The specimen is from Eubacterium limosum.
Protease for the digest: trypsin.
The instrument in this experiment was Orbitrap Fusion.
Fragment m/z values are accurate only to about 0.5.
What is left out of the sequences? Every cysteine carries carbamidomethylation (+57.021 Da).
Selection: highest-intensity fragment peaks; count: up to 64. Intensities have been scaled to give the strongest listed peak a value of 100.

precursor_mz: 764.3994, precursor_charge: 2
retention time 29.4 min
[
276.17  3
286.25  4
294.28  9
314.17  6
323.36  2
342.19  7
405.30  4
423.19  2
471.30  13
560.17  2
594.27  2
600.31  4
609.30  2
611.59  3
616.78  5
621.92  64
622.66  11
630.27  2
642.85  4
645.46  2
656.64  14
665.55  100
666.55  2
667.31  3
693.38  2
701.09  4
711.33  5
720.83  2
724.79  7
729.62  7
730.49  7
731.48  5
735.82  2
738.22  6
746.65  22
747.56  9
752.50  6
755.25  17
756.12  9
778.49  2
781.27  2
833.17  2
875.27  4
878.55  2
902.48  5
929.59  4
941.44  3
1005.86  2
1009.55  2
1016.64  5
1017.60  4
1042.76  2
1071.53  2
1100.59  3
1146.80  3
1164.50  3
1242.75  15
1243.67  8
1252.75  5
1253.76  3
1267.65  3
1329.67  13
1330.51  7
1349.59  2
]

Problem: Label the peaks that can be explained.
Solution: 276.17 [y(2)] | 730.49 [y(6)] | 902.48 [y(8)] | 1016.64 [y(9)] | 1242.75 [y(11)] | 621.92 [y(11)++] | 1329.67 [y(12)] | 665.55 [y(12)++] | 286.25 [b(3)] | 1252.75 [b(12)] | 600.31 [y(5)-NH3] | 656.64 [y(12)-H2O++] | 609.30 [b(6)-NH3] | 781.27 [b(8)-NH3] | 755.25 [precursor-H2O++] | 1017.60 [y(9) M+1] | 1243.67 [y(11) M+1] | 1253.76 [b(12) M+1] | 1330.51 [y(12) M+1]

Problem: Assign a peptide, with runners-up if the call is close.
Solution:
1) VVSPENGDLLDIEK [99%]

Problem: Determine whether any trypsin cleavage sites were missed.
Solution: The peptide contains none.

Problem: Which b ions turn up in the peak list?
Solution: b3 and b12.

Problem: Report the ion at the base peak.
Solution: The signal at m/z 665.55 corresponds to y(12)++, namely the last 12 residues (SPENGDLLDIEK), charge 2+.

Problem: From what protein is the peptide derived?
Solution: AAA family ATPase (PTZ04_11280, A0ABT5UPH9), residues 702 to 715; the same sequence is also encoded elsewhere (other genes: 2).